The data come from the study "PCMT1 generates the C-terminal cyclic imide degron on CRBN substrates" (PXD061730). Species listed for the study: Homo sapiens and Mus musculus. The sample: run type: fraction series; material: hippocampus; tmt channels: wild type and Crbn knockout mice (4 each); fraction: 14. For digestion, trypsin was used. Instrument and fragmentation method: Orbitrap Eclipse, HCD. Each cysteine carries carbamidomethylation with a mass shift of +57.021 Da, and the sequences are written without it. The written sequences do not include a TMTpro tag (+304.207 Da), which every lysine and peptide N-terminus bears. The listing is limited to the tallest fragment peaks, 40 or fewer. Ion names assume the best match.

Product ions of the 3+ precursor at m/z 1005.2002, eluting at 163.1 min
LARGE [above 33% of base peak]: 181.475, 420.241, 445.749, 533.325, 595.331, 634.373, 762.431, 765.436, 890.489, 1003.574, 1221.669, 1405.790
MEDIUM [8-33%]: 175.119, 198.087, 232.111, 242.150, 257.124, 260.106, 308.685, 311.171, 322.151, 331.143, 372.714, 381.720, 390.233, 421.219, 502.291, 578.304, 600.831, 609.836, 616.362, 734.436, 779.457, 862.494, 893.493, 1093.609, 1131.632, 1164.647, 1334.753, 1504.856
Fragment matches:
mz,ion
175.119,y1 +R
595.331,y5
765.436,y7 +GL
893.493,y8 +Q
1093.609,y10 +SI
1164.647,y11 +A
1221.669,y12 +G
1334.753,y13 +L
1405.790,y14 +A
1504.856,y15 +V
420.241,b1 +D
533.325,b2 +I
634.373,b3 +T
762.431,b4 +Q
890.489,b5 +Q
1003.574,b6 +L
1131.632,b7 +Q
578.304,y5-17
616.362,b3-18
734.436,a4
862.494,a5
232.111,internal CV-28
242.150,internal QL
257.124,internal QQ
260.106,internal CV
322.151,internal PSH
331.143,internal CVA
421.219,internal PSHV
ID: DITQQLQSMCVALGASIQGLPSHVR, 0.99
Mods: only the fixed ones
Chemical formula: C122[13C]7H218N36[15N]2O40S2
Intensity explained: 79%
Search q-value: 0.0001
Protein match: Perilipin-3 (Plin3, Q9DBG5)
Residues: 336-360
Protein's organism: Mus musculus
Neutral mass: 3012.579 Da
Stretches of unproven order: S8-C10, S16-I17, G19-L20, P21-V24